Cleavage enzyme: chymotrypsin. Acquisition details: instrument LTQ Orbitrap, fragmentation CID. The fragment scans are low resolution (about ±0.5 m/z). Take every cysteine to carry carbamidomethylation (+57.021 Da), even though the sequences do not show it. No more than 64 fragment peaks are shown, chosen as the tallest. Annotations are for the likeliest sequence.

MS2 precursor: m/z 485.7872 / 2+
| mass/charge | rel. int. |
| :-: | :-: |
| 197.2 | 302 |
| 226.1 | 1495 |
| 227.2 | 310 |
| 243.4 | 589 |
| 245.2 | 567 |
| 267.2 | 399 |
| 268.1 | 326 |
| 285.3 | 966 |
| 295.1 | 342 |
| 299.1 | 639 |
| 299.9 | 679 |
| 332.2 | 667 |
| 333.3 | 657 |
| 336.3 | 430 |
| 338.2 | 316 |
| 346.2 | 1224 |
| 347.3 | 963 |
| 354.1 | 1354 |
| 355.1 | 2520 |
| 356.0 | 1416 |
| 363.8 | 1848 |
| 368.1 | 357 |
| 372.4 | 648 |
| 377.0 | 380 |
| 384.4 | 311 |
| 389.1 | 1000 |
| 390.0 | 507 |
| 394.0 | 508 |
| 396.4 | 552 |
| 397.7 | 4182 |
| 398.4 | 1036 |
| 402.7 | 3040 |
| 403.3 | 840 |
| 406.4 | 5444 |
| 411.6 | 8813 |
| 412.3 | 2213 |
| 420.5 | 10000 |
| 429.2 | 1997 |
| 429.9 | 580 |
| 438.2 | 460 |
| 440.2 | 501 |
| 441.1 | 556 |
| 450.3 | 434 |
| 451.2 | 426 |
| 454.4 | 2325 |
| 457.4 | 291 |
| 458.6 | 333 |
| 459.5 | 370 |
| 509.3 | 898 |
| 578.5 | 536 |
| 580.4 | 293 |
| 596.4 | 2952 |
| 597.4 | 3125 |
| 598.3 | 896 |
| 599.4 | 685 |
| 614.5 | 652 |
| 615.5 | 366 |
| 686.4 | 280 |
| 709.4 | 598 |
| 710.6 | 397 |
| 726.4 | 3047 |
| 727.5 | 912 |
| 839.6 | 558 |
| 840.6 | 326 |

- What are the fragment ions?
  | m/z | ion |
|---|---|
| 420.5 | b7++ |
| 597.4 | b5 |
| 726.4 | b6 |
| 363.8 | b6++ |
| 354.1 | b3-H2O |
| 285.3 | b2 |
| 727.5 | b6 M+1 |
| 598.3 | b5 M+1 |
| 372.4 | b3 |
| 709.4 | b6-NH3 |
| 245.2 | y2 |
| 839.6 | b7 |
| 267.2 | b2-H2O |
| 840.6 | b7 M+1 |
| 580.4 | b5-NH3 |
| 686.4 | y6 |

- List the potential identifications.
  RKSPQELL
Est. probability: 99%
Alternative assignments: n/a

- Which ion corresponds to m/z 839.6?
  For m/z 839.6, the assignment is b7: the first 7 residues (RKSPQEL), charge 1+.

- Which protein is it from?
  Prothrombin (F2, P00734), residues 383 to 390 (not unique: other genes encoding it, 1).

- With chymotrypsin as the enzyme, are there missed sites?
  The peptide has 1, after L7.